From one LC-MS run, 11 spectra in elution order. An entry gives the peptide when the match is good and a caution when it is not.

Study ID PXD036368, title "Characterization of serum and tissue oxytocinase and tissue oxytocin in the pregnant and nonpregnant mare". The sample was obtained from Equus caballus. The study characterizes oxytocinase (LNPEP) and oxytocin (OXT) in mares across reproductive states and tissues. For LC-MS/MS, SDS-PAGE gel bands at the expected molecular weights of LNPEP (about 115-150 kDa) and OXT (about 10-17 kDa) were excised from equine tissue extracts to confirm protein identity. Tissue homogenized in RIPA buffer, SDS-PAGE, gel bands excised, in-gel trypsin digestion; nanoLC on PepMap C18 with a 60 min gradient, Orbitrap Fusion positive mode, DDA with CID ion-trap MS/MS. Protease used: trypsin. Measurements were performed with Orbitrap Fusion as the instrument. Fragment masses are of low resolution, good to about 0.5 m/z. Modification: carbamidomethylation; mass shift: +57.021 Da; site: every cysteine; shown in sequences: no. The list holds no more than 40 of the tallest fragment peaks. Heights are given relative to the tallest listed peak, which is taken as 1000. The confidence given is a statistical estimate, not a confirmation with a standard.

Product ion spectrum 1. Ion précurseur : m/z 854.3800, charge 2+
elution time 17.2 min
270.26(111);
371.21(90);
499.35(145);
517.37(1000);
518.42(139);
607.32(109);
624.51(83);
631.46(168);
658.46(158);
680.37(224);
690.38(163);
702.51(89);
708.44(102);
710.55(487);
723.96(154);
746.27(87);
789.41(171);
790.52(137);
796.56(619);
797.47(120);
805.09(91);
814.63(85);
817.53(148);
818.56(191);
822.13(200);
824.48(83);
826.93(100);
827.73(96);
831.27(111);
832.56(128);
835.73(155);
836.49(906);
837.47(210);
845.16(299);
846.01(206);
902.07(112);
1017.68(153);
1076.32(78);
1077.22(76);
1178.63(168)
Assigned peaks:
  518.42 y4
  631.46 y5
  817.53 y7
  1017.68 y9
  624.51 y11++
  710.55 y13++
  796.56 y15++
  690.38 b7
  1076.32 b11
  270.26 b3-H2O
  845.16 parent-H2O++
Possible peptides:
1. DGDGDDDTVADITNRK picked at isotope +1 99%
Cleavages seen: 7 of 15; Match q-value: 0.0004

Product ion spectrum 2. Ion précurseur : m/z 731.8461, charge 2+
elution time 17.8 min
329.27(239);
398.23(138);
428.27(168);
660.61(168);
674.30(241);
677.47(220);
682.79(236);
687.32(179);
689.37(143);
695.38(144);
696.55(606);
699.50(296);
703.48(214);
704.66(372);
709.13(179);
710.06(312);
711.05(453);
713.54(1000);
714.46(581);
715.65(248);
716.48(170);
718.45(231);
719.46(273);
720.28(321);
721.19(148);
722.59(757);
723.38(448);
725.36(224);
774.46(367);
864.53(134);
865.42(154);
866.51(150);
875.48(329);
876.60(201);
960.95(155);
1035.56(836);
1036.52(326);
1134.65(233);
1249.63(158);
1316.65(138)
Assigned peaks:
  774.46 y7
  875.48 y8
  1035.56 y9
  1134.65 y10
  1249.63 y11
  329.27 b3
  428.27 b4
  689.37 b6
  1316.65 b12
  722.59 parent-H2O++
  876.60 y8 isotope
  1036.52 y9 isotope
Possible peptides:
1. VNDVCTN(deam)GQDLVK 65%
2. VNDVCTNGQ(deam)DLVK 30%

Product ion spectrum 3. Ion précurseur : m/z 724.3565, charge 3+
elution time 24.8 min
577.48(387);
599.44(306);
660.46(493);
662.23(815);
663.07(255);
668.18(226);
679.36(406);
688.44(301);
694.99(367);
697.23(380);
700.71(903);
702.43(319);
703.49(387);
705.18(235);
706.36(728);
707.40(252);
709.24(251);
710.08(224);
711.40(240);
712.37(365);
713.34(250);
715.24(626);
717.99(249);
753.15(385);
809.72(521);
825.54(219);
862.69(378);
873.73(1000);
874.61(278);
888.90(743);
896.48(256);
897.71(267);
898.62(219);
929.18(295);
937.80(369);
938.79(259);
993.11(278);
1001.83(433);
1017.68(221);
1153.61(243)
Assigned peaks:
  896.48 y7
  1153.61 y9
  577.48 y9++
  702.43 y11++
  753.15 y12++
  809.72 y13++
  873.73 y15++
  937.80 y16++
  1001.83 y17++
  668.18 y17+++
  700.71 y18+++
  1017.68 b10
  717.99 parent-H2O+++
Possible peptides:
1. APQQGALTLHPCPYSTLCR picked at isotope +1 85%
Cleavages seen: 9 of 18; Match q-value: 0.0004

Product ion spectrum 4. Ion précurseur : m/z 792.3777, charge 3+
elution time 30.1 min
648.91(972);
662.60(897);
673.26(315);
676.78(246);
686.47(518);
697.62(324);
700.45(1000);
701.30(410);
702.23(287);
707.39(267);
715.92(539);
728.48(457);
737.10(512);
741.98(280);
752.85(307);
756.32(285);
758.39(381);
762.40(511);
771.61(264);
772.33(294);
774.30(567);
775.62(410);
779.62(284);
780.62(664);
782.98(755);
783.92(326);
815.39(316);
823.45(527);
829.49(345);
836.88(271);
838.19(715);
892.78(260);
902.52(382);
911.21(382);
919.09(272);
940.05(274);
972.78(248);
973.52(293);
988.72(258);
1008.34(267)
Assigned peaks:
  700.45 y6
  815.39 y7
  902.52 y8
  973.52 y9
  715.92 y13++
  772.33 y14++
  737.10 b14++
  780.62 b15++
  838.19 b16++
  771.61 b15-H2O++
  701.30 y6 isotope
Possible peptides:
1. ELVALM(ox)SAIRDGEASDPEDPSR picked at isotope +1 70%

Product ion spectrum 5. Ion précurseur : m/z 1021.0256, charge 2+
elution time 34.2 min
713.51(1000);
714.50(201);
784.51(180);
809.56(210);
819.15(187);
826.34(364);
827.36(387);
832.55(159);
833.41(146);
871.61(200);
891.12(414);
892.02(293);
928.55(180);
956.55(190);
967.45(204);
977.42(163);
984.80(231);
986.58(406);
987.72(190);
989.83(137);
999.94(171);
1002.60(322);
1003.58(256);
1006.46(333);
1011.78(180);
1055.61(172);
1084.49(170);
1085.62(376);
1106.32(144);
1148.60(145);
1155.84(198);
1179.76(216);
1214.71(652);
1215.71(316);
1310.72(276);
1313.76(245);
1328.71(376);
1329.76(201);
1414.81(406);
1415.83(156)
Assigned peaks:
  713.51 y7
  784.51 y8
  871.61 y9
  986.58 y10
  1085.62 y11
  1214.71 y12
  1313.76 y13
  1414.81 y14
  827.36 b9
  956.55 b10
  1055.61 b11
  1328.71 b14
  809.56 b9-H2O
  1310.72 b14-H2O
  928.55 y19++ or a10
  714.50 y7 isotope
  987.72 y10 isotope
  1215.71 y12 isotope
  1329.76 b14 isotope
  1415.83 y14 isotope
Possible peptides:
1. GQVGGQ(deam)VTVEVDSAPGIDLAK 75%
2. GQ(deam)VGGQVTVEVDSAPGIDLAK 10%

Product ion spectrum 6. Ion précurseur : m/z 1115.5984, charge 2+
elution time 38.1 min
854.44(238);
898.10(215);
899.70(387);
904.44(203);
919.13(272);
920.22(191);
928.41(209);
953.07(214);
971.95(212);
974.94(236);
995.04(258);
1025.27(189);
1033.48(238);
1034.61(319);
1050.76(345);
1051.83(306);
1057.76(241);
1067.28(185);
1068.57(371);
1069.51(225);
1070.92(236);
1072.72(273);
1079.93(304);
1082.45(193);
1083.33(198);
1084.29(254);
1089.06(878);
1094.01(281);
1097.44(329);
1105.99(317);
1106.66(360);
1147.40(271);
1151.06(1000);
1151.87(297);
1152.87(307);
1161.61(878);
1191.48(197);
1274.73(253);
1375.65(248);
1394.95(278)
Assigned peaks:
  904.44 y8
  1033.48 y9
  1161.61 y11
  1274.73 y12
  1375.65 y13
  1050.76 y19++
  854.44 b7
  1068.57 b9
  1105.99 parent-H2O++
  1069.51 b9 isotope
Possible peptides:
1. ELIQKELTIGAELEDSEIAK picked at isotope +1 90%
Cleavages seen: 6 of 19; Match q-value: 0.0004

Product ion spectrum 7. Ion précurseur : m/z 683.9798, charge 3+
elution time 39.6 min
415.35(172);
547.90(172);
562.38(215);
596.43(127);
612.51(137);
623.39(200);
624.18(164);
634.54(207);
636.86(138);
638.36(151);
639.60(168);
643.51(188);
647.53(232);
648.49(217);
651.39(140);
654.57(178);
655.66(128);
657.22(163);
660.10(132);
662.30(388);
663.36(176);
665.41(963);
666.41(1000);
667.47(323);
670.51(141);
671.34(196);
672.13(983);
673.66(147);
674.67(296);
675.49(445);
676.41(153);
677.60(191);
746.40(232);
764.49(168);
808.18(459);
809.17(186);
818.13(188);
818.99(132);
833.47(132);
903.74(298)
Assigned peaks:
  415.35 y4
  562.38 y5
  675.49 y6
  746.40 y7
  833.47 y8
  547.90 y11++
  662.30 y13++
  671.34 b5
  676.41 y6 isotope
Possible peptides:
1. FFDNFGN(deam)LSSSSAIM(ox)GNPK 55%
2. FFDN(deam)FGNLSSSSAIM(ox)GNPK 20%

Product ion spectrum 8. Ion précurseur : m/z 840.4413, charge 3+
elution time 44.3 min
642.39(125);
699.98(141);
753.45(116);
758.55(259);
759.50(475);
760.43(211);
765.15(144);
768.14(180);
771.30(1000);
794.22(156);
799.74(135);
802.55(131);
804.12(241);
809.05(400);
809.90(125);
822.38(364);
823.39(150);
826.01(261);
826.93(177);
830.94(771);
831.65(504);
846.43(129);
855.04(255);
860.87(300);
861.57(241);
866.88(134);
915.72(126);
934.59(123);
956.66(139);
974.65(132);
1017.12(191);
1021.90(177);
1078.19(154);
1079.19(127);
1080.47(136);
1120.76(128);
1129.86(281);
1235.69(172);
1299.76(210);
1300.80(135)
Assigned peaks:
  1235.69 y11
  794.22 y14++
  1129.86 y20++
  802.55 y21+++
  642.39 b11++
  699.98 b12++
  809.05 b14++
  1120.76 y10 or y20-H2O++
Possible peptides:
1. IFTAEKLEDHVDFATDLILAEK picked at isotope +1 70%

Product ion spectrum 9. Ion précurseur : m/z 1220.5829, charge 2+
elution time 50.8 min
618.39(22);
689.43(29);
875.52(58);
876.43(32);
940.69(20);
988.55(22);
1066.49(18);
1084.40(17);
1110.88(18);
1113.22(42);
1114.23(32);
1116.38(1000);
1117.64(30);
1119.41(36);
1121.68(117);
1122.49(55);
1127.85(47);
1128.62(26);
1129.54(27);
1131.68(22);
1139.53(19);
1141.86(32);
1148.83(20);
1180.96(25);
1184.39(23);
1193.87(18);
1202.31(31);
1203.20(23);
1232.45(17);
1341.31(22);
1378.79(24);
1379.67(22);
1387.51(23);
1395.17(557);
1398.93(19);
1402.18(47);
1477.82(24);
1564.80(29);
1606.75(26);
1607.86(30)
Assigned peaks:
  618.39 y5
  689.43 y6
  875.52 y7
  988.55 y8
  1117.64 y9
  1378.79 y11
  1477.82 y12
  1606.75 y13
  1564.80 b13
  876.43 y7 isotope
  1379.67 y11 isotope
  1607.86 y13 isotope
Possible peptides:
1. ELQSEFVEVM(ox)NEIWASDQIR picked at isotope +1 90%
Cleavages seen: 8 of 19; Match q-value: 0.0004

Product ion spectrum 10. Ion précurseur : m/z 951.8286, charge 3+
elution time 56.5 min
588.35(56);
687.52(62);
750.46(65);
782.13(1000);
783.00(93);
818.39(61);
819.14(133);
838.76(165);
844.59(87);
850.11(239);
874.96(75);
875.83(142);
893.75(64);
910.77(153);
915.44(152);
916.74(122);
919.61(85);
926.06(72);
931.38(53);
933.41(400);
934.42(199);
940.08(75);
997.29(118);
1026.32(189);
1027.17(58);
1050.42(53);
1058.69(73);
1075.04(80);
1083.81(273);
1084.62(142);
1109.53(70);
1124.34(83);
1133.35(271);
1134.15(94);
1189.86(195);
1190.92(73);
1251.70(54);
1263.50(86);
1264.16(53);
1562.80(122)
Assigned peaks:
  818.39 y14++
  874.96 y15++
  910.77 y16++
  997.29 y18++
  1026.32 y19++
  1083.81 y20++
  1133.35 y21++
  1189.86 y22++
  1263.50 y23++
  875.83 y24+++
  588.35 b5
  687.52 b6
  1058.69 y9-NH3
  1124.34 y21-H2O++
Possible peptides:
1. DIVFLVDGSSALGQNNFNAIRDFIAR picked at isotope +1 90%
Cleavages seen: 10 of 25; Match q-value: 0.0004

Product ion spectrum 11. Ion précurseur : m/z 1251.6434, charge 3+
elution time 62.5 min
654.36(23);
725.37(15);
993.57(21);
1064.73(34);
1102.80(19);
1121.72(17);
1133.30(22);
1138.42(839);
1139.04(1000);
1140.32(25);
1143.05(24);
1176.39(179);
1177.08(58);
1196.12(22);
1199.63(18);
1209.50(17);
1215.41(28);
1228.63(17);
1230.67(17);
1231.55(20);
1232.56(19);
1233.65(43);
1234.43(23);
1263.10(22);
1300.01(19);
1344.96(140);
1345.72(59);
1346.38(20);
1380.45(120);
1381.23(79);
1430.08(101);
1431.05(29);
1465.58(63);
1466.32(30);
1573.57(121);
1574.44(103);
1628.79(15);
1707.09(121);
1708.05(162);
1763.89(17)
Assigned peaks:
  1196.12 y19++
  1344.96 y22++
  1380.45 y23++
  1430.08 y24++
  1465.58 y25++
  1573.57 y27++
  1707.09 y30++
  1138.42 y30+++
  1176.39 y31+++
  993.57 b10
  1064.73 b11
Possible peptides:
1. ILIPGISEAVAPVTEEELELYDKIDFDLEEYAK picked at isotope +1 60%